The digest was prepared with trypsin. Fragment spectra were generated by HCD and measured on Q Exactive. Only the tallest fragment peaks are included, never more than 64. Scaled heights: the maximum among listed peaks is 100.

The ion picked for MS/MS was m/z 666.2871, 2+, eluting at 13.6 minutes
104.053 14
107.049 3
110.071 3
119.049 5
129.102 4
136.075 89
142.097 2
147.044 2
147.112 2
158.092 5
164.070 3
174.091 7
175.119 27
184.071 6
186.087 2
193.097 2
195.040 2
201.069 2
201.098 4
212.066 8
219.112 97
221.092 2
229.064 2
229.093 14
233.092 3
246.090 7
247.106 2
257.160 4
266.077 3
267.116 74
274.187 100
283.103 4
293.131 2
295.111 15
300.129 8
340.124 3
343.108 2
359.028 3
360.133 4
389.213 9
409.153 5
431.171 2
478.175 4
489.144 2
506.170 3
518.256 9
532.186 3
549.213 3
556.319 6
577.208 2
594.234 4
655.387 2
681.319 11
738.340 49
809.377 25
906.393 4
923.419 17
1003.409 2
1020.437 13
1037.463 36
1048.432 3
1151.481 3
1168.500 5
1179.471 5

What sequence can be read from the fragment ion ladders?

The uncharged mass of the precursor at m/z 666.2871 (2+) is 1330.560 Da.

y series, read from the C-terminus, beginning at water plus a proton (19.018):
y1 175.119: +156.101 = R
y2 274.187: +99.068 = V
y3 389.213: +115.026 = D
y4 518.256: +129.043 = E
y5 681.319: +163.063 = Y
y6 738.340: +57.021 = G
y7 809.377: +71.037 = A
y8 923.419: +114.042 = N
y9 1037.463: +114.044 = N
y10 1168.500: +131.037 = M
The whole peptide (MH+) lies 163.07 above the last y ion, matching Y

b ladder, starting at 1.007 for a proton, read from the N-terminus:
b2 295.111: +294.104 = a gap consistent with F + M(+15.99), or M + Y
b3 409.153: +114.042 = N
b5 594.234: +185.081 = a gap consistent with A + N, or G + Q

The peptide that matches is YMNNAGYEDVR, with a calculated mass of 1330.561 Da.

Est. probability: 99%
Identified fragments:
175.12: y1
274.19: y2
389.21: y3
518.26: y4
681.32: y5
738.34: y6
809.38: y7
923.42: y8
1037.46: y9
1168.50: y10
295.11: b2
409.15: b3
594.23: b5
158.09: y1-17
257.16: y2-17
906.39: y8-17
1020.44: y9-17
1151.48: y10-17
506.17: b4-17
577.21: b5-17
267.12: a2
186.09: NA internal
193.10: GY-28 internal
201.10: NN-28 internal
221.09: GY internal
229.09: NN internal
246.09: MN internal
300.13: NNA internal
360.13: MNN internal
431.17: MNNA internal
104.05: Imm-M
136.08: Imm-Y